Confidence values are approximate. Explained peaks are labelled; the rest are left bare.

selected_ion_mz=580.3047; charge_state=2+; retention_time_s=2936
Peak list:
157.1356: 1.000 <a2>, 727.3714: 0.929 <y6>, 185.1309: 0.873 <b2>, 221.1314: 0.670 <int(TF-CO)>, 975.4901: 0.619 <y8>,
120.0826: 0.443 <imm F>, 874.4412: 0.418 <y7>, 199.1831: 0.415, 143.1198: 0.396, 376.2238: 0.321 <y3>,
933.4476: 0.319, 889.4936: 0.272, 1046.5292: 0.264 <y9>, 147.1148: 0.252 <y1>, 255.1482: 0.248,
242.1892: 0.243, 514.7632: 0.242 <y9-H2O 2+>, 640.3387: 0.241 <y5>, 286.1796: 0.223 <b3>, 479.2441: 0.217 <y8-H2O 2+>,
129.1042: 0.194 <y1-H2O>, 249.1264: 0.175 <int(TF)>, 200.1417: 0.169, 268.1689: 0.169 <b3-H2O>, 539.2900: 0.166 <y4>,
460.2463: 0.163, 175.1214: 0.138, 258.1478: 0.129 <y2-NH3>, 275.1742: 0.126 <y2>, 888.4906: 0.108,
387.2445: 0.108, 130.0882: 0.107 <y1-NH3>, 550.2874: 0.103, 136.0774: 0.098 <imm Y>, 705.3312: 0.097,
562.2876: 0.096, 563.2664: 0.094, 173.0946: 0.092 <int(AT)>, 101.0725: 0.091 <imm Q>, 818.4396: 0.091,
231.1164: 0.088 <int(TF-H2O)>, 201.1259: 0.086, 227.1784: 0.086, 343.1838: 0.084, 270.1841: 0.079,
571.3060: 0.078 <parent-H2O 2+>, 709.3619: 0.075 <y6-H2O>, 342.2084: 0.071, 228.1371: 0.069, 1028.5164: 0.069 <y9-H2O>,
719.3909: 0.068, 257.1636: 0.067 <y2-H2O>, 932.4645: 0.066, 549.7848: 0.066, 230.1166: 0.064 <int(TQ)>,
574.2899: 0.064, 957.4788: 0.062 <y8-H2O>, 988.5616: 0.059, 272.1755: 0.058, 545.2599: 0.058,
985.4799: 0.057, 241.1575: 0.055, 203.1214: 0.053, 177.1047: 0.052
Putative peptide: LATFSTYTQK (fairly confident)
Modified residues: none | Chemical formula: C53H82N12O17 | Matched intensity: 67% | Backbone bonds with an ion: 9 of 9 | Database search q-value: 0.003 | Specificity: one end was not made by the enzyme | Order not shown by the fragments: none

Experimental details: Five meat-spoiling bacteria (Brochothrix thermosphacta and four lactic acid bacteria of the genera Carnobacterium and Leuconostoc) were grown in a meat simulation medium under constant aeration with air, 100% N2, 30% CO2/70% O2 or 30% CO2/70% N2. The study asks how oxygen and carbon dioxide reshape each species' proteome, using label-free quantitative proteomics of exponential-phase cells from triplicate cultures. Experimental condition: material: bacterial cells; medium: meat simulation medium; time: exponential growth phase. Digest: trypsin. Fragment spectra were generated by HCD and measured on Q Exactive HF-X.